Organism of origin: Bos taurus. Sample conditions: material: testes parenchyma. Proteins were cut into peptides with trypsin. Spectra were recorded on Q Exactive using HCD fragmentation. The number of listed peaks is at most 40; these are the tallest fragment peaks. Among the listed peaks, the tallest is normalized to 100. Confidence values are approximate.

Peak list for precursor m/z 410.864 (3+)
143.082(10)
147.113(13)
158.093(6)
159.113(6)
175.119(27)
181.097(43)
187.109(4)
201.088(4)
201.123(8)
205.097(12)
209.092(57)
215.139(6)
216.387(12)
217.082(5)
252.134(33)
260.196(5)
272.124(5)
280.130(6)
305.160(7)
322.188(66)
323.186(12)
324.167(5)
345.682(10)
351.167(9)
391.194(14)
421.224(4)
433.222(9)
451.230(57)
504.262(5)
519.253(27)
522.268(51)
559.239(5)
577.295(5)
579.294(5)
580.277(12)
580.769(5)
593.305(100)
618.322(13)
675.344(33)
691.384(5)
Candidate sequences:
1. ASEDHC(cam)SALLK - 0.90
Mods: carbamidomethylation on C6; Calculated mass: 1229.5710 Da; Intensity explained: 5%; Species: Bos taurus; Neutral mass: 1229.570 Da
Annotated peaks:
143.082(10) <?>
147.113(13) <y1>
158.093(6) <?>
159.113(6) <?>
175.119(27) <?>
181.097(43) <?>
187.109(4) <?>
201.088(4) <?>
201.123(8) <?>
205.097(12) <?>
209.092(57) <?>
215.139(6) <?>
216.387(12) <?>
217.082(5) <?>
252.134(33) <?>
260.196(5) <y2>
272.124(5) <?>
280.130(6) <?>
305.160(7) <?>
322.188(66) <?>
323.186(12) <?>
324.167(5) <?>
345.682(10) <?>
351.167(9) <?>
391.194(14) <?>
421.224(4) <?>
433.222(9) <?>
451.230(57) <?>
504.262(5) <?>
519.253(27) <?>
522.268(51) <?>
559.239(5) <?>
577.295(5) <?>
579.294(5) <?>
580.277(12) <y10^2>
580.769(5) <?>
593.305(100) <?>
618.322(13) <?>
675.344(33) <?>
691.384(5) <y6>